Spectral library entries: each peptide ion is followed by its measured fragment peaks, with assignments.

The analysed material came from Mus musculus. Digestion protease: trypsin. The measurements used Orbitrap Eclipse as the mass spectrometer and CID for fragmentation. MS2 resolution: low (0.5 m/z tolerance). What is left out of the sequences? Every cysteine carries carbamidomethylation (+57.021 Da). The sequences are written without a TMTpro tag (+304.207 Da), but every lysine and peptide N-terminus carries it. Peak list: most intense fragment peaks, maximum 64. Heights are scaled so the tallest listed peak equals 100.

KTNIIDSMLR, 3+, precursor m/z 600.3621
355.2 | 4; 369.5 | 6; 436.8 | 5; 451.1 | 7; 451.9 | 6; 476.7 | 13 (b3++); 506.2 | 48 (y4); 507.2 | 5 (y4 iso1); 514.7 | 4; 517.9 | 4;
519.0 | 4; 533.3 | 10 (b4++); 534.2 | 4; 546.8 | 5; 551.3 | 4; 556.3 | 4; 564.2 | 4; 564.7 | 4; 565.3 | 7; 567.5 | 4;
574.0 | 4; 574.5 | 4; 576.8 | 8; 579.5 | 6; 580.2 | 6; 582.8 | 4; 584.2 | 6; 585.9 | 12; 588.3 | 4; 589.0 | 5;
589.7 | 7; 591.2 | 4; 594.2 | 5; 638.6 | 3; 646.9 | 8; 647.5 | 78 (b6++); 690.9 | 6; 734.5 | 5 (y6); 747.2 | 9; 747.8 | 4;
756.4 | 12 (b8++); 775.3 | 7; 783.8 | 6; 784.3 | 8; 785.4 | 6; 798.8 | 3; 801.9 | 4; 807.7 | 4; 811.9 | 7; 812.9 | 18 (b9++);
813.7 | 9; 819.5 | 64; 820.3 | 77; 821.0 | 61; 821.8 | 94; 822.8 | 100; 824.3 | 4; 825.4 | 4; 833.9 | 4; 834.4 | 4;
835.1 | 9; 836.1 | 7; 1062.5 | 8 (y9); 1135.5 | 3
Confidence in the match: confident

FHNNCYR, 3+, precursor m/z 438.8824
273.0 | 3; 281.1 | 21; 295.2 | 38 (b2++); 303.7 | 6; 305.5 | 3; 338.3 | 12 (y2); 346.6 | 7; 352.2 | 36 (b3++); 355.2 | 8; 363.8 | 6;
386.1 | 3; 386.9 | 4; 395.2 | 4; 398.6 | 4; 400.5 | 3; 403.8 | 3; 408.5 | 3; 409.3 | 11 (b4++); 410.1 | 3; 411.2 | 4;
412.7 | 100; 416.3 | 11; 417.7 | 4; 418.2 | 5; 420.9 | 8; 421.9 | 4; 423.4 | 77; 424.5 | 6; 426.3 | 3; 427.6 | 48;
432.2 | 7; 433.3 | 86 (parent-H2O+++); 434.2 | 3; 451.4 | 6; 452.4 | 52 (b1); 475.3 | 3; 480.4 | 3; 489.1 | 6; 489.6 | 4; 495.6 | 3;
498.4 | 15 (y3); 517.6 | 5; 525.7 | 3; 531.4 | 3; 532.0 | 4; 541.7 | 3; 561.4 | 3; 562.2 | 4; 569.7 | 16; 571.4 | 6;
577.1 | 3; 578.1 | 20; 579.2 | 9; 579.8 | 5; 580.7 | 10; 585.8 | 3; 589.3 | 18 (b2); 592.8 | 3; 612.2 | 27 (y4); 613.4 | 7 (y4 iso1);
709.2 | 8; 710.2 | 3; 726.4 | 39 (y5); 727.3 | 9 (y5 iso1)
Confidence in the match: probable